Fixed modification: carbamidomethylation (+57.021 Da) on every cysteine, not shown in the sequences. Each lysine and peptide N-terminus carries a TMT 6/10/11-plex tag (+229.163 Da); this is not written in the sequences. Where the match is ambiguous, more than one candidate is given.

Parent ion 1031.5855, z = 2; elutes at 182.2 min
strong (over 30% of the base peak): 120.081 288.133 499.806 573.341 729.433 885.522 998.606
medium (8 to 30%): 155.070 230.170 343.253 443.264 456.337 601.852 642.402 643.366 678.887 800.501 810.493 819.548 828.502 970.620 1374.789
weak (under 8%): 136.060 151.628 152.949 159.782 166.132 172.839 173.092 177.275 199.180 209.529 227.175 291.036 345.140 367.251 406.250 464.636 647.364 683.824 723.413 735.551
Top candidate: LLGESVGIFGTAVILATDG
Estimated confidence: 0.90
Modified residues: only the fixed ones | Chemical formula: C91[13C]4H157N20[15N]O29 | Precursor error: +0.2 ppm | Matched intensity: 57% | Bonds covered: 8 of 18 | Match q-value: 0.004 | Protein: Transmembrane protein 101 (TMEM101, Q96IK0) | Location: 239-257
What each peak is: {"120.081": "imm. F", "173.092": "int TA", "199.180": "int IL-CO", "227.175": "int IL", "230.170": "cleaved tag", "343.253": "b1", "345.140": "y4-H2O", "456.337": "b2", "642.402": "b4", "729.433": "b5", "800.501": "a6", "810.493": "b6-H2O", "828.502": "b6", "885.522": "b7", "998.606": "b8", "1374.789": "b12"}

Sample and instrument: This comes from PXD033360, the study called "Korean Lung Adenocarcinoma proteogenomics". The biological material was derived from Homo sapiens. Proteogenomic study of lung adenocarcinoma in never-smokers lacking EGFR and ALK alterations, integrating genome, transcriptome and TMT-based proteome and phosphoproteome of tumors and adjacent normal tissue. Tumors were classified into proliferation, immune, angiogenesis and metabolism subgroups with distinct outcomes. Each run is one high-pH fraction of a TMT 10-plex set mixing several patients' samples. Sample conditions: material: lung tissue; clinical group: never-smoker lung adenocarcinoma without EGFR or ALK alteration; extract: tryptic peptides, high-pH reversed-phase fraction, global proteome; fraction: 18. Protease: trypsin. Precursors were fragmented using HCD; instrument: Q Exactive.